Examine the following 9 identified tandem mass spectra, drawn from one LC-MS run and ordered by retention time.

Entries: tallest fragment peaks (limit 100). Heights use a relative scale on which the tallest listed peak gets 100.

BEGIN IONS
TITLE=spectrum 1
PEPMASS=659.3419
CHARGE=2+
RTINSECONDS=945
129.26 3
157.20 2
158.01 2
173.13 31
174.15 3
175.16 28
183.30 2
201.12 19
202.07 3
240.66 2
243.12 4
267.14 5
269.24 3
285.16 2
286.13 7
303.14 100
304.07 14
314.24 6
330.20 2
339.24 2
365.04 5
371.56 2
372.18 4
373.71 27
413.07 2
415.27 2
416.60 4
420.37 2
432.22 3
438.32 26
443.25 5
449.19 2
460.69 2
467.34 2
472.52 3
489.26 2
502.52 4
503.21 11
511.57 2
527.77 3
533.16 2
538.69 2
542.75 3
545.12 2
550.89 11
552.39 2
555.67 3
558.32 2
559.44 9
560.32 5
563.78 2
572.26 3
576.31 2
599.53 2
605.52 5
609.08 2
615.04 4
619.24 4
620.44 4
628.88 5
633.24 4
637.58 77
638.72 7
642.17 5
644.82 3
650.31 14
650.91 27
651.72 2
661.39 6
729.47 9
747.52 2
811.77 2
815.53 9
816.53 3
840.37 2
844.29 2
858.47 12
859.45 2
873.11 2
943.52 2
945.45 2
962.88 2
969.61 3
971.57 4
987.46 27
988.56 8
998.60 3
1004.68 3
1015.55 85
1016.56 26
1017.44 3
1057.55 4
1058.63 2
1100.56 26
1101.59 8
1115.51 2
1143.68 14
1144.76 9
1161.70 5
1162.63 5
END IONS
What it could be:
1. TVLEESRAEQR: 99%
Elemental formula: C53H92N18O21 | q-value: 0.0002 | Observed mass: 1316.669 Da
Ion assignments: y1-H2O at 157.20 | a2 at 173.13 | y1 at 175.16 | b2 at 201.12 | y2 at 303.14 | b3 at 314.24 | y6 2+ at 373.71 | y3 at 432.22 | y7 2+ at 438.32 | b4 at 443.25 | y4 at 503.21 | y9 2+ at 559.44 | b5 at 572.26 | parent-H2O 2+ at 650.31 | y6-NH3 at 729.47 | b7 at 815.53 | b7 13C at 816.53 | y7-NH3 or a8 at 858.47 | y8-NH3 or a9 at 987.46 | b9-NH3 at 998.60 | b9 at 1015.55 | b9 13C at 1016.56 | y9-NH3 at 1100.56 | y9-NH3 13C at 1101.59 | b10 at 1143.68 | b10 13C at 1144.76

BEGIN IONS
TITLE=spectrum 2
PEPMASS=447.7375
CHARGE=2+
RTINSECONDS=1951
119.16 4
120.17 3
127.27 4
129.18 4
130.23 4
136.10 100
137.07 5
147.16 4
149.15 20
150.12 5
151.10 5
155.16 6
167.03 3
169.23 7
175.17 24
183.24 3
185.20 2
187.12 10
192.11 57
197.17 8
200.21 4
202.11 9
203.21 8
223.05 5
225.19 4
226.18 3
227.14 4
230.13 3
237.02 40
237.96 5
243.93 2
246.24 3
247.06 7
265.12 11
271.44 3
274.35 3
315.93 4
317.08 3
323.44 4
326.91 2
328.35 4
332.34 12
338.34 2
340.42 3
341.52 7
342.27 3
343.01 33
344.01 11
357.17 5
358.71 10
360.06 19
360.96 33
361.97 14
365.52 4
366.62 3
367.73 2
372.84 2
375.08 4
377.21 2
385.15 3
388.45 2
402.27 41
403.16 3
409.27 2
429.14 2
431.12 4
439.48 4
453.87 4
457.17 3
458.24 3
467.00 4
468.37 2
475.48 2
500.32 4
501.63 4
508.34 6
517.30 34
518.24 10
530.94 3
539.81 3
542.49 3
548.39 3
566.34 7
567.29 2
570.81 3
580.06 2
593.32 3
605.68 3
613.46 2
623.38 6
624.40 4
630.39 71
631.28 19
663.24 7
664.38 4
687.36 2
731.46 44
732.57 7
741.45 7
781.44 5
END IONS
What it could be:
1. YTLDQVR: 99%
Elemental formula: C39H63N11O13 | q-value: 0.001 | Observed mass: 893.460 Da
Ion assignments: y1 at 175.17 | a2 at 237.02 | b2 at 265.12 | y3 at 402.27 | y3 13C at 403.16 | y4 at 517.30 | y4 13C at 518.24 | y5 at 630.39 | y5 13C at 631.28 | y6 at 731.46 | y6 13C at 732.57

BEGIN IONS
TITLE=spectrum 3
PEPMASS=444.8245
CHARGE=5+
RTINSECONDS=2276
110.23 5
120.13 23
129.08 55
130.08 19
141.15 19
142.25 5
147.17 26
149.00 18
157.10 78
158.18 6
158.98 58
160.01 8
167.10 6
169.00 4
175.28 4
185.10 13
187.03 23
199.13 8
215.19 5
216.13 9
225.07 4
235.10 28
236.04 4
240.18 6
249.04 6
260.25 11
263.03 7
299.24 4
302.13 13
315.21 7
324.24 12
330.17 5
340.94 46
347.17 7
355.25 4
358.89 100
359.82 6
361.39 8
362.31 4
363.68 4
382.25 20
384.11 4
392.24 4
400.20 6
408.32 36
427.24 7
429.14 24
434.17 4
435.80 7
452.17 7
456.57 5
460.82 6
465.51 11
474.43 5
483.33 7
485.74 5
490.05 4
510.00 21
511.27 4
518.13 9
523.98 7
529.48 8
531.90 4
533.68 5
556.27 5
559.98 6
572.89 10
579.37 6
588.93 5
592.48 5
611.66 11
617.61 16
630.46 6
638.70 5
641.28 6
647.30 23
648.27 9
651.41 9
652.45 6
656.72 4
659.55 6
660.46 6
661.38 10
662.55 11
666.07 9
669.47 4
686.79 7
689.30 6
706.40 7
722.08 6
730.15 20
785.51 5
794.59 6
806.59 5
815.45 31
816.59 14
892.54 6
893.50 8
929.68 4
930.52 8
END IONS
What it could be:
1. AIDADFEKADSKNPAHYSIK: 99%
Elemental formula: C98H150N26O33 | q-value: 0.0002 | Observed mass: 2219.086 Da
Ion assignments: Imm-F at 120.13 | y1-H2O at 129.08 | y1 at 147.17 | a2 at 157.10 | b2 at 185.10 | y2 at 260.25 | y5 2+ at 324.24 | y3 at 347.17 | y7 2+ at 408.32 | y8 2+ at 465.51 | y10 2+ at 572.89 | y16 3+ at 617.61 | y5 at 647.30 | y5 13C at 648.27 | y12 2+ at 666.07 | y13 2+ at 730.15 | y7 at 815.45 | y7 13C at 816.59

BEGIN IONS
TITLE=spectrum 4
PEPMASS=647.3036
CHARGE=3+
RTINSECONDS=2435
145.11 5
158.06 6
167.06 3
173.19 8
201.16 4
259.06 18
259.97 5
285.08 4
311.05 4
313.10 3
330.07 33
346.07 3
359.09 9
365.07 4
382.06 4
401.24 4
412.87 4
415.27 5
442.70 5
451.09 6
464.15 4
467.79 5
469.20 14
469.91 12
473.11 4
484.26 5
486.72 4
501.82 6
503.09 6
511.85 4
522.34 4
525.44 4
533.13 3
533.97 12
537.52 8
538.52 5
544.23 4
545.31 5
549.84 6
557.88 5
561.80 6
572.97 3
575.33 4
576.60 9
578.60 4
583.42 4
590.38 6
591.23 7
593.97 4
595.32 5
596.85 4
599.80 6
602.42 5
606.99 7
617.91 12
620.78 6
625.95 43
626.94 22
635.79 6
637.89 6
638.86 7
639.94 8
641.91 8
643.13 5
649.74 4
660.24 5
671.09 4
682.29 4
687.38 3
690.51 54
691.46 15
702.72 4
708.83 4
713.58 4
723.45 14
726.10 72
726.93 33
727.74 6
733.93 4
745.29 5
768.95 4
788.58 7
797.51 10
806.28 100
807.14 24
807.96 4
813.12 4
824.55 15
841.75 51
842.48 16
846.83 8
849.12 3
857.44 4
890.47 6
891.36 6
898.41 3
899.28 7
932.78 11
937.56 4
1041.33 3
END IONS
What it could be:
1. SGNAC[Carbamidomethyl]AEALEGEGYRVTR: 90%
Elemental formula: C78H126N26O30S | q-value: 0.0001 | Observed mass: 1938.889 Da
Ion assignments: b2 at 145.11 | b3 at 259.06 | b4 at 330.07 | y8 2+ at 469.20 | y9 2+ at 533.97 | y11 2+ at 625.95 | y12 2+ at 690.51 | y13 2+ at 726.10 | y14 2+ at 806.28 | y15 2+ at 841.75 | y8 at 937.56

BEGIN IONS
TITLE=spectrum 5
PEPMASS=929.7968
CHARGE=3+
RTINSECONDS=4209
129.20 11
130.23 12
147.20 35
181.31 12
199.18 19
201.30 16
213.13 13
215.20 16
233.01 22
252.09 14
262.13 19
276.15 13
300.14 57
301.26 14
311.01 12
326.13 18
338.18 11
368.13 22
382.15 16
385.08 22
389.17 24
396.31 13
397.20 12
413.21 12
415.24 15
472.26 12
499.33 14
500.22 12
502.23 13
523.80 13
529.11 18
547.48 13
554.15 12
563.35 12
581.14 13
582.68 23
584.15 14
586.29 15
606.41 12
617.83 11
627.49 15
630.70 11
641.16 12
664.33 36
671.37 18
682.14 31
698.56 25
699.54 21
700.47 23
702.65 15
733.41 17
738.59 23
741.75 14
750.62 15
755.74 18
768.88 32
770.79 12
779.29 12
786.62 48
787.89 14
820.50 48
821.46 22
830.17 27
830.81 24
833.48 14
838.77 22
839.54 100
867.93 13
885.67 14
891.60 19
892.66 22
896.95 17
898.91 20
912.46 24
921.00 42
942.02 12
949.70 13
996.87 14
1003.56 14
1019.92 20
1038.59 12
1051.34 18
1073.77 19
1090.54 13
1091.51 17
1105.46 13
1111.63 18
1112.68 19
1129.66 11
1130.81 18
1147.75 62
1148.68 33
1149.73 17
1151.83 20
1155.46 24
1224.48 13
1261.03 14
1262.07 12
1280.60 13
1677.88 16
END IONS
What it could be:
1. VEAITQGSPLDPATM[Oxidation]IGAQASSEQLEK: 99%
Elemental formula: C117H195N31O45S | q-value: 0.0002 | Observed mass: 2786.369 Da
Ion assignments: y1-H2O at 129.20 | y1 at 147.20 | y2 at 276.15 | b3 at 300.14 | y3 at 389.17 | b4 at 413.21 | b14-H2O 2+ at 682.14 | y6 at 733.41 | b8 at 786.62 | y7 at 820.50 | y7 13C at 821.46 | y8 at 891.60 | y21 2+ at 1073.77 | y10 at 1090.54 | b11 at 1111.63 | y11 at 1147.75 | y11 13C at 1148.68 | y25 2+ at 1280.60

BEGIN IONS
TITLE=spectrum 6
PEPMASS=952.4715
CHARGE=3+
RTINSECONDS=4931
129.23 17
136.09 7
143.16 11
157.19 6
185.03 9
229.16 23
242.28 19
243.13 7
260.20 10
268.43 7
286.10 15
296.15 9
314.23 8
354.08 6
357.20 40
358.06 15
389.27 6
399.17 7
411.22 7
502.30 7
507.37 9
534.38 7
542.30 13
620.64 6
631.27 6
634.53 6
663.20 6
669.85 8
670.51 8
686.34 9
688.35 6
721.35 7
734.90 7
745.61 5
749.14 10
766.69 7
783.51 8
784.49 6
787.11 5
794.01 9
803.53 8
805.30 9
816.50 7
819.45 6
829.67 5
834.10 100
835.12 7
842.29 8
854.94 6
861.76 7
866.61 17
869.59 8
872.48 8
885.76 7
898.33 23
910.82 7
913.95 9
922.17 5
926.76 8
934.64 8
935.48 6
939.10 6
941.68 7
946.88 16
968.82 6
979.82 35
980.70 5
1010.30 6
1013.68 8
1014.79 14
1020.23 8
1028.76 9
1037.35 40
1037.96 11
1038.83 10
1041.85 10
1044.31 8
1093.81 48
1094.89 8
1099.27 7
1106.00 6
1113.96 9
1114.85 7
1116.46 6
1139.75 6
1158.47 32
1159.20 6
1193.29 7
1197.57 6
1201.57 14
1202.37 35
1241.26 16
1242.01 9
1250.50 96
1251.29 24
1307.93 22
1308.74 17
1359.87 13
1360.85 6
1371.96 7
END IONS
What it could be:
1. AGIDPSEIDYINAHGTSTPLGDELELK: 99%
Elemental formula: C124H195N31O46 | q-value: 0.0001 | Observed mass: 2854.393 Da
Ion assignments: b2 at 129.23 | Imm-Y at 136.09 | b3 at 242.28 | y2 at 260.20 | b4 at 357.20 | y3 at 389.27 | y4 at 502.30 | y9 2+ at 507.37 | b7 at 670.51 | b14 2+ or y14 2+ at 749.14 | b8 at 783.51 | y7 at 803.53 | y23 3+ at 834.10 | y17 2+ or b9 at 898.33 | b18 2+ at 922.17 | parent-H2O 3+ at 946.88 | y18 2+ at 979.82 | y9 at 1013.68 | y19 2+ at 1037.35 | y20 2+ at 1093.81 | y21 2+ at 1158.47 | y11 or y22 2+ at 1201.57 | y23-H2O 2+ at 1241.26 | y23 2+ at 1250.50 | y24 2+ at 1307.93 | y13 or b13 at 1359.87

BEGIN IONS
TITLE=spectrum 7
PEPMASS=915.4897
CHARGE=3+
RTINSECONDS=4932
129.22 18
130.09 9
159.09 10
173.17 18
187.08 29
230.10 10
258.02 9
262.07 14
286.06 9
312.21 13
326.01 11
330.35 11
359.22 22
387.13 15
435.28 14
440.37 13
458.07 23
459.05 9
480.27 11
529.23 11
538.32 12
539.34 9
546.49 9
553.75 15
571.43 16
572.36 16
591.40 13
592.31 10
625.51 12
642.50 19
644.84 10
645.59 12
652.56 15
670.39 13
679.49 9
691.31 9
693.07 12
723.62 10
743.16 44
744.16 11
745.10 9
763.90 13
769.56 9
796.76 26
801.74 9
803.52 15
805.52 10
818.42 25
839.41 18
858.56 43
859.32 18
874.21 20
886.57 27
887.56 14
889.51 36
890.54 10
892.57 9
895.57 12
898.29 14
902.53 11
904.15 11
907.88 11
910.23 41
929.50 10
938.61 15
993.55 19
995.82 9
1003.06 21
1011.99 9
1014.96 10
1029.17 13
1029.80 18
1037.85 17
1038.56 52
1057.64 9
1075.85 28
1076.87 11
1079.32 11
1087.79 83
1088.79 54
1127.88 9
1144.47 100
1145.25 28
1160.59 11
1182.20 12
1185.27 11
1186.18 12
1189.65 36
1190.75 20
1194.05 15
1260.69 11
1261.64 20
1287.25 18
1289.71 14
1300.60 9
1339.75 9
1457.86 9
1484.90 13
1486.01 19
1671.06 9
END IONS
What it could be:
1. ATGEVLVAEKFDPVVNWATKVDLDK: 99%
Elemental formula: C125H198N30O39 | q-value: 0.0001 | Observed mass: 2743.447 Da
Ion assignments: Imm-W at 159.09 | b2 at 173.17 | b3 at 230.10 | y2 at 262.07 | b4 at 359.22 | y9 2+ at 538.32 | b6 or y5-H2O at 571.43 | b7 at 670.39 | b13 2+ at 679.49 | y13 2+ at 743.16 | b15-H2O 2+ at 769.56 | y7 at 818.42 | y22 3+ at 839.41 | y23 3+ at 858.56 | y15 2+ at 874.21 | y8 at 889.51 | y8 13C at 890.54 | y9-H2O at 1057.64 | y19 2+ at 1087.79 | y20 2+ at 1144.47 | y10 at 1189.65 | y10 13C at 1190.75 | y21 2+ at 1194.05 | b12 at 1260.69 | y13 at 1484.90

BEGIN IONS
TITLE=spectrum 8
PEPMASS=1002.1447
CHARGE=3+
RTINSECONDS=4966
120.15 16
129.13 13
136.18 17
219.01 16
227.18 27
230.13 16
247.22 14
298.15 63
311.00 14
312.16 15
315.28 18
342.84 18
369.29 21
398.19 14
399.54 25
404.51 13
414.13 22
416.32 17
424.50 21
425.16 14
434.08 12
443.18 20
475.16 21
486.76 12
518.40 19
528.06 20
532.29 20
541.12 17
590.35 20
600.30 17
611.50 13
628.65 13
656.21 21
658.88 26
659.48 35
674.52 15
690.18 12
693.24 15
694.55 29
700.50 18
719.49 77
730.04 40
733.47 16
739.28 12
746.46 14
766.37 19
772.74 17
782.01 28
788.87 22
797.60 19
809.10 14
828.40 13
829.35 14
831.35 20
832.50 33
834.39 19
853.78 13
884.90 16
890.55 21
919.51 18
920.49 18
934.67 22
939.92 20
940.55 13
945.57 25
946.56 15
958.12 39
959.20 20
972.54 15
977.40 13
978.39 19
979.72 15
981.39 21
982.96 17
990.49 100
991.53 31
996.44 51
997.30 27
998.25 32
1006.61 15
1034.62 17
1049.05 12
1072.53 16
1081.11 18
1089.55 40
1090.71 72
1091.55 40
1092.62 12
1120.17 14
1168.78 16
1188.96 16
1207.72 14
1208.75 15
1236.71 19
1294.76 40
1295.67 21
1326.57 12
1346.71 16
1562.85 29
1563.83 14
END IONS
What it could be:
1. GLVEGKYDDLPEAAFYM[Oxidation]VGTIEDAQEK: 99%
Elemental formula: C133H202N30O47S | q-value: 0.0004 | Observed mass: 3003.412 Da
Ion assignments: Imm-F at 120.15 | y1-H2O at 129.13 | Imm-Y at 136.18 | y3 at 404.51 | y5 at 590.35 | b13 2+ at 694.55 | y12 2+ at 700.50 | y6 at 719.49 | b14 2+ at 730.04 | y7 at 832.50 | b16 2+ at 884.90 | y17 2+ at 958.12 | y9-H2O at 972.54 | b9 or y26-H2O 3+ at 977.40 | y9 at 990.49 | y9 13C at 991.53 | parent-H2O 3+ at 996.44 | y10 at 1089.55 | b10 at 1090.71 | b10 13C at 1091.55 | y11 at 1236.71 | y23-H2O 2+ at 1294.76

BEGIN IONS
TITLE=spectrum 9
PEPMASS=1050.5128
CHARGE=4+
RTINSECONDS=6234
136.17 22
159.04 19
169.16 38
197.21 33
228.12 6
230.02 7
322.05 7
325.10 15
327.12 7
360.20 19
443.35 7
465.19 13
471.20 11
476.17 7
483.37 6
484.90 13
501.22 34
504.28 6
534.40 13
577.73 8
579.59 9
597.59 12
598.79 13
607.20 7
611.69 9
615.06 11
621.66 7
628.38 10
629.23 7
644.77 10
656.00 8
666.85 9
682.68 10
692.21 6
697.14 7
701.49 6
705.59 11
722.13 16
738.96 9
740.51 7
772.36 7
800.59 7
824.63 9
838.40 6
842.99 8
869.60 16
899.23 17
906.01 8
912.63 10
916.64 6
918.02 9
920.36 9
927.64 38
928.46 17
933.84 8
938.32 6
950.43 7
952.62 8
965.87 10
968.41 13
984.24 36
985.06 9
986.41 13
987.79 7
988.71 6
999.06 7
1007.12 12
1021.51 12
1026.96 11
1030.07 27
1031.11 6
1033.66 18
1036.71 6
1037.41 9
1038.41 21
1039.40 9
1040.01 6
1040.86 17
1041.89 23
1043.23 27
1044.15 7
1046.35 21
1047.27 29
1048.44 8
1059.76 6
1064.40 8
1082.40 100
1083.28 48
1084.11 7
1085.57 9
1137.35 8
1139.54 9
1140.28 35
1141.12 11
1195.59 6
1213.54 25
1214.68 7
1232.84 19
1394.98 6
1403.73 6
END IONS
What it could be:
1. IGDGQTQAGGTVQPVYYWDPVIGPSGMALYDKDAFPAWK: 90%
Elemental formula: C194H280N46O57S | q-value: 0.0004 | Observed mass: 4198.022 Da
Ion assignments: Imm-Y at 136.17 | Imm-W at 159.04 | b4-H2O or y5 2+ at 325.10 | y6 2+ at 360.20 | b5 at 471.20 | y4 at 501.22 | y16 2+ at 899.23 | y17 2+ at 927.64 | b11-H2O at 968.41 | y18 2+ at 984.24 | b11 at 986.41 | y19 2+ at 1033.66 | parent-H2O 4+ at 1046.35 | y20 2+ at 1082.40 | b12 at 1085.57 | y21 2+ at 1139.54 | b13-H2O at 1195.59 | b13 at 1213.54 | b13 13C at 1214.68 | y22 2+ at 1232.84

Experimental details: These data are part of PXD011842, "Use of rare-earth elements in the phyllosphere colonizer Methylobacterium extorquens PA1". Derived from Methylorubrum extorquens PA1. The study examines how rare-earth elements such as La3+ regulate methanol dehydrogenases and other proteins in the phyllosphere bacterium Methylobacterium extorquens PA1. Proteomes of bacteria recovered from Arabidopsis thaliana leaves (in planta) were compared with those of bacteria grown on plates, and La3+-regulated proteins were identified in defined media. Sample conditions: strain: PA1; material: bacterial cells; setting: in planta (Arabidopsis thaliana phyllosphere). Proteolytic enzyme: trypsin. Spectra from Orbitrap Fusion, fragmentation method HCD. Fragment masses are of low resolution, good to about 0.5 m/z.